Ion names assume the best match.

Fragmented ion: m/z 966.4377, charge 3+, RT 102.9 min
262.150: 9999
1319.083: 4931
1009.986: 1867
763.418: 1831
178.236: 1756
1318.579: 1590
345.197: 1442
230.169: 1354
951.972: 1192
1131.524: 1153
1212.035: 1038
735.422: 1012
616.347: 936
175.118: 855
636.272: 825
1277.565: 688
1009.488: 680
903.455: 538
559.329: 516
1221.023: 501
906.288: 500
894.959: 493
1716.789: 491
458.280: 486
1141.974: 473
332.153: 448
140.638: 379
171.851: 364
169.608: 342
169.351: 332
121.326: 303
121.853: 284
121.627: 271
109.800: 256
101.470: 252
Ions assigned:
- 175.118: y1 +R
- 262.150: y2 +S
- 636.272: y5 +C(+57.02)VN(+0.98)
- 345.197: b1 +(+229.16)-D
- 458.280: b2 +L
- 559.329: b3 +T
- 616.347: b4 +G
- 763.418: b5 +F
- 951.972: b15++
- 1009.488: b16++ +D
- 1131.524: b18++ +ED
- 1318.579: b21++ +C(+57.02)VN(+0.98)
- 735.422: a5
- 230.169: intact tag
Candidates, best first: {"(+229.16)-DLTGFPASLNQREEDDEDC(+57.02)VN(+0.98)SR": "40%", "something unlisted": "60%"}
Precursor neutral mass: 2896.291 Da

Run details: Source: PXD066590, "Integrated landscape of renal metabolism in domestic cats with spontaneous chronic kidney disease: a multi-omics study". Derived from Felis catus. Experimental condition: material: kidney cortex. Proteolytic enzyme: trypsin. The mass spectrometer used for acquisition was Orbitrap Fusion Lumos.